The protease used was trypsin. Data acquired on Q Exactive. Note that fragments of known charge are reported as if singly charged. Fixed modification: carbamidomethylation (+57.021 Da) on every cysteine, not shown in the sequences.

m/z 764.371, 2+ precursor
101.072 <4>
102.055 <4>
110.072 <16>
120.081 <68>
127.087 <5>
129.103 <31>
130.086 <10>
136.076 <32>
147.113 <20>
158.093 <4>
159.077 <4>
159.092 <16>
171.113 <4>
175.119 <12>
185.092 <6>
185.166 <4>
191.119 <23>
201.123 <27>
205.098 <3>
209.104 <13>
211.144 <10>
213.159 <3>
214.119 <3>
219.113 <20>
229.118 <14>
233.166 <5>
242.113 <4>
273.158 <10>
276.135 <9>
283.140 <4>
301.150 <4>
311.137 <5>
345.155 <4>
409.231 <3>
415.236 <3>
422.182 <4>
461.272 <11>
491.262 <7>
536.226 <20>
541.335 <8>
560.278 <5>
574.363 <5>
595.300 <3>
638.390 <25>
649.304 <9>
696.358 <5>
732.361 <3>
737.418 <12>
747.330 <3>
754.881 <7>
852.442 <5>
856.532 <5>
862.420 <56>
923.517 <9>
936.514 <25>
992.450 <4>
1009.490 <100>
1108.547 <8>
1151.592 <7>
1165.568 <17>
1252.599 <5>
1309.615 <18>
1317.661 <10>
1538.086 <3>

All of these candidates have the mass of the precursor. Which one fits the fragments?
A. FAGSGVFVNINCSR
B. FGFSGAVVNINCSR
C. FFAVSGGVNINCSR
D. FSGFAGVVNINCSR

A = FAGSGVFVNINCSR.

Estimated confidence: 99%
Peak identities: 120.081 = Imm-F | 158.093 = y1-NH3 | 175.119 = y1 | 191.119 = a2 | 214.119 = int(VN) | 219.113 = b2 | 276.135 = b3 | 301.150 = int(GSGV) | 345.155 = b4-H2O | 422.182 = y3 | 536.226 = y4 | 649.304 = y5 | 862.420 = y7 | 992.450 = y8-NH3 | 1009.490 = y8 | 1108.547 = y9 | 1165.568 = y10 | 1252.599 = y11 | 1309.615 = y12